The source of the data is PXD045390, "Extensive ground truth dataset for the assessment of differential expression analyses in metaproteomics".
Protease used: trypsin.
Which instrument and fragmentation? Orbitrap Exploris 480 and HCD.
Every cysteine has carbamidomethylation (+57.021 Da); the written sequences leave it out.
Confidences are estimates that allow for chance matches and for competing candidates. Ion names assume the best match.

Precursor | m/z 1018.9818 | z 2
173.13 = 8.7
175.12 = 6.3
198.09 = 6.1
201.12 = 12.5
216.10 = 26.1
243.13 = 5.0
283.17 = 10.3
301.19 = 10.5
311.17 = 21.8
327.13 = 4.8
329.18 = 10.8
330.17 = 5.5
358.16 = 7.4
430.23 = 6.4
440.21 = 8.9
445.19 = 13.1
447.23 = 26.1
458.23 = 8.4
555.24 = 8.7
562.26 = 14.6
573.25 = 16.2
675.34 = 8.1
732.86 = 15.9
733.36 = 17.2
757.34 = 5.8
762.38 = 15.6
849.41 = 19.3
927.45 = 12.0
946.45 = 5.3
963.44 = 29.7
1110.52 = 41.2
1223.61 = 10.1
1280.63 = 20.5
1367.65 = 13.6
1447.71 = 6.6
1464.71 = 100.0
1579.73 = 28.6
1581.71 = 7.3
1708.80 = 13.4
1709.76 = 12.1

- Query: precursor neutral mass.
  From (m/z − 1.00728) × 2 we get 2035.949 Da.

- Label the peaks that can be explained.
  [(173.13, "int SL-CO"), (175.12, "y1"), (198.09, "b3-H2O"), (201.12, "int SL"), (216.10, "b3"), (243.13, "int LE"), (301.19, "a4"), (311.17, "b4-H2O"), (329.18, "b4"), (330.17, "int SLE"), (358.16, "int LED"), (430.23, "a5"), (440.21, "b5-H2O"), (445.19, "int SLED"), (447.23, "y4"), (458.23, "b5"), (555.24, "b6-H2O"), (562.26, "y5"), (573.25, "b6"), (675.34, "y6"), (732.86, "y14++"), (733.36, "y14++ iso1"), (757.34, "b8"), (762.38, "y7"), (849.41, "y8"), (927.45, "b10"), (946.45, "y18-NH3++"), (963.44, "y9"), (1110.52, "y10"), (1223.61, "y11"), (1280.63, "y12"), (1367.65, "y13"), (1464.71, "y14"), (1579.73, "y15"), (1708.80, "y16")]

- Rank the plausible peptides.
  GASLEDPSGLFNSSLDGNTR 0.99

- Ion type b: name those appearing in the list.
  b3, b4, b5, b6, b8 and b10.

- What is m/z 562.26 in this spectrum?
  Identity of m/z 562.26: y5 - the last 5 residues (DGNTR), charge 1+.

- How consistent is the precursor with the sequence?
  A theoretical m/z of 1018.9796 puts the error at +2.1 ppm.